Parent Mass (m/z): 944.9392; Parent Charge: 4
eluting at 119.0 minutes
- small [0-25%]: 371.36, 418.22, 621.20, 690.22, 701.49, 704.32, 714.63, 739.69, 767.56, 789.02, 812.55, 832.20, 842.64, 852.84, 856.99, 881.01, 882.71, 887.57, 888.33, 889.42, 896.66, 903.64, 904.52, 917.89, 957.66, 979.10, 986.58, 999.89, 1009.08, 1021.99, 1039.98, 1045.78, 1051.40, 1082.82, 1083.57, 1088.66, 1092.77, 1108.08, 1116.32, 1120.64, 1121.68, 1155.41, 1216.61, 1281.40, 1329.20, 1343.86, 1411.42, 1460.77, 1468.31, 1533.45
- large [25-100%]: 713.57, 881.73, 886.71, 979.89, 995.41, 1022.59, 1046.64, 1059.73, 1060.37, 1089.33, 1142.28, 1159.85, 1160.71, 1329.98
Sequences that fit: {"[-17.0265]-QIEC[+57.0215]QAEDYPEISIEQVGQVVQC[+57.0215]DVHYGLVC[+57.0215]K": "secure"}
Formula: C162H250N42O56S3
Calculated mass: 3775.7168 Da
Mass error: +2.9 ppm
Intensity explained: 46%
Backbone bonds with an ion: 12 of 31
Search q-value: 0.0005
Species: Gallus gallus
Residues whose order the peaks leave open: Q1-A6, P10-I12, Q16-V17, G18-Q19, Q22-H26, Y27-K32
Matched peaks: y6 739.69, y11^2 690.22, y13^2 789.02, y15^2 881.73, y17^2 995.41, y18^2 1059.73, y19^2 1116.32, y20^2 1159.85, y23^2 1329.20, y23^3 886.71, y25^2 1468.31, y26^3 1022.59, b6 713.57, b7 842.64, b8 957.66, b9 1120.64, y12-NH3 1460.77, b17-H2O^2 999.89, b6 M+1 714.63

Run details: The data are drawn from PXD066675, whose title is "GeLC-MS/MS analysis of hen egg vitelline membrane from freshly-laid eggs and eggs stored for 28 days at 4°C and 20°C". Taxonomy: Gallus gallus. The study asks how the proteome of the hen egg vitelline membrane changes during 28 days of egg storage at 4 °C and at 20 °C. Membranes from freshly laid eggs and from stored eggs were pooled (six pools of four eggs per condition) and analysed by label-free GeLC-MS/MS in technical triplicate. The sample: strain: Lohmann Tradition laying hens; material: egg vitelline membrane; time: 28 days storage; treatment: storage at 20 °C. The protease here was trypsin. Measured on LTQ Orbitrap Velos. Low-resolution MS/MS; allow 0.5 m/z on fragment masses.